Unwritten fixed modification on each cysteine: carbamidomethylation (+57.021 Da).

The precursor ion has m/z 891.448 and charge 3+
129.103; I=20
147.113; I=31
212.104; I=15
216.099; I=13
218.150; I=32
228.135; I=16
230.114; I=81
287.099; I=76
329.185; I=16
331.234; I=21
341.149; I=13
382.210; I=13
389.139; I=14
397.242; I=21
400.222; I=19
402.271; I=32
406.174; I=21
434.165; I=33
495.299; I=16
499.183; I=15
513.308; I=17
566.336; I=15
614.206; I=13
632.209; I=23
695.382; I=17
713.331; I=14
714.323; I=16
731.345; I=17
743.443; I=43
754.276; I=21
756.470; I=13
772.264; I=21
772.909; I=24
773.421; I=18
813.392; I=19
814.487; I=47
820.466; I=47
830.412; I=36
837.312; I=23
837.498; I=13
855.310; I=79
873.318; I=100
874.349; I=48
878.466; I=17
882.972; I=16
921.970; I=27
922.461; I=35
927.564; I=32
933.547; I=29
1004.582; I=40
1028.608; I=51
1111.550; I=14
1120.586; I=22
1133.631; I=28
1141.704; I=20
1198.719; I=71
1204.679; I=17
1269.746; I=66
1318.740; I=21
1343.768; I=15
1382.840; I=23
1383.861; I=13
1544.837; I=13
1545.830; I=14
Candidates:
1. DGNFPTVVSPNPENAEALSM(+15.99)AIALAK | 99%
Modified residues: oxidation on M20; Elemental formula: C116H186N30O40S; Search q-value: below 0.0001; Residues the ladder does not order: D1-N3, P5-V7, P10-N11, P12-N14, S19-I22
Peak annotations:
- 147.113: y1
- 218.150: y2
- 331.234: y3
- 402.271: y4
- 820.466: y8
- 933.547: y9
- 1004.582: y10
- 1133.631: y11
- 1204.679: y12
- 772.909: y15(2+)
- 878.466: y17(2+)
- 921.970: y18(2+)
- 287.099: b3
- 434.165: b4
- 731.345: b7
- 830.412: b8
- 129.103: y1-H2O
- 713.331: b7-H2O
- 714.323: b7-NH3
- 813.392: b8-NH3
- 406.174: a4
- 341.149: internal-NPE

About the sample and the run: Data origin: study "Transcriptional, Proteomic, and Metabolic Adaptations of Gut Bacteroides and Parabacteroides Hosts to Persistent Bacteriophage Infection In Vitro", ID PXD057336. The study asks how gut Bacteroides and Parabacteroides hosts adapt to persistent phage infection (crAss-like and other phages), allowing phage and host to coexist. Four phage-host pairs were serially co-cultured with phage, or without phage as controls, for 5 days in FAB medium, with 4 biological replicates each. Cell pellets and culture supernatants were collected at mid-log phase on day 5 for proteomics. The digest was prepared with trypsin. Instrument used: Orbitrap Exploris 480. Fragmentation used: HCD.